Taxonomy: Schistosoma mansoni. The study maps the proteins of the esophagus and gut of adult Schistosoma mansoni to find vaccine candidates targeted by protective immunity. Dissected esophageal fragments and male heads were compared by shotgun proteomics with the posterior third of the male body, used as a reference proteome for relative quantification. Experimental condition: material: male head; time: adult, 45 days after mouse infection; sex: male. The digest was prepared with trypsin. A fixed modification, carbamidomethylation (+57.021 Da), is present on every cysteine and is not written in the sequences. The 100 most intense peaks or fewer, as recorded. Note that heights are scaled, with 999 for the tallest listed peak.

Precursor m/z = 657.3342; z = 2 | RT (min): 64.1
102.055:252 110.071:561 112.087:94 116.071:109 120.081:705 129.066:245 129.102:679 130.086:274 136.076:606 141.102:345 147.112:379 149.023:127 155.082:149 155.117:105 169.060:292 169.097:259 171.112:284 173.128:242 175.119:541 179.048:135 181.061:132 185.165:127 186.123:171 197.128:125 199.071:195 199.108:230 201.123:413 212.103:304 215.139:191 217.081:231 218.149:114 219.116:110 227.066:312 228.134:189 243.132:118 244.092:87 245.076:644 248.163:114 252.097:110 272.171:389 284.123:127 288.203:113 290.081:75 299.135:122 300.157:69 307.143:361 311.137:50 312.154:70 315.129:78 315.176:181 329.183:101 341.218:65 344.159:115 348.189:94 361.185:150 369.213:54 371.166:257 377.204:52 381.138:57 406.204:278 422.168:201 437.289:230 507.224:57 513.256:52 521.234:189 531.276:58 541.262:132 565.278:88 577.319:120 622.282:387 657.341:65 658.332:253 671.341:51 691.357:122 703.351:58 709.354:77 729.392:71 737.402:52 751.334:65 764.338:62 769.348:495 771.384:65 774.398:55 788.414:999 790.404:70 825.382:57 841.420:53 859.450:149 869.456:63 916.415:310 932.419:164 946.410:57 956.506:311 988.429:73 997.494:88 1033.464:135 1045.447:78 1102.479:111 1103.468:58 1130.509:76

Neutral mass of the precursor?
Mass (neutral) 1312.654 Da, computed as (m/z − 1.00728) × 2.

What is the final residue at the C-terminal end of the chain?
Lysine (K).

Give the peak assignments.
147.11  y1 +K
248.16  y2 +T
377.20  y3 +E
577.32  y5 +SL
691.36  y6 +N
788.41  y7 +P
859.45  y8 +A
956.51  y9 +P
245.08  b2 +ED
129.10  y1-H2O
130.09  y1-NH3
771.38  y7-NH3
227.07  b2-H2O
102.06  a1
217.08  a2
299.14  int(PNS)
541.26  int(PNSLE)

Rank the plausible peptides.
EDLPAPNSLETK
Posterior probability: 0.99
Also possible: none close

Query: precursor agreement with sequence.
+2.1 ppm, based on a calculated m/z of 657.3328.